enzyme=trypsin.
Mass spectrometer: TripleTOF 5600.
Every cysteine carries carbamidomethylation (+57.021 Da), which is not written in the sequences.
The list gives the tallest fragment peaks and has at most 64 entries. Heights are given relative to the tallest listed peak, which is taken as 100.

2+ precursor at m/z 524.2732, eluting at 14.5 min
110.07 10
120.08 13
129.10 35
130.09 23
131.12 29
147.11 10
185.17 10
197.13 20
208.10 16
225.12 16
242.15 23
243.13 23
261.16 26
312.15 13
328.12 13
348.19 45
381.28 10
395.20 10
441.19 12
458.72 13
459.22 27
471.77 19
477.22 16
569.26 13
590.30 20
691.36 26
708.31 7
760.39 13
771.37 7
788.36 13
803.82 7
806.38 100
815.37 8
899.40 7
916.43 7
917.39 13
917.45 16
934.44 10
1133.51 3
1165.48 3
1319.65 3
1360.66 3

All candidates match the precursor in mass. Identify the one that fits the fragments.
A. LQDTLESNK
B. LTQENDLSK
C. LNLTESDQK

The answer is A.

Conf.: 90%
Identified fragments: 806.38 (y7), 348.19 (y3), 129.10 (y1-H2O), 459.22 (y4-H2O), 261.16 (y2), 691.36 (y6), 130.09 (y1-NH3), 242.15 (b2), 243.13 (int. LE), 225.12 (b2-NH3), 477.22 (y4), 788.36 (y7-H2O), 458.72 (y8-H2O++), 441.19 (b4-NH3), 147.11 (y1), 934.44 (y8), 916.43 (y8-H2O)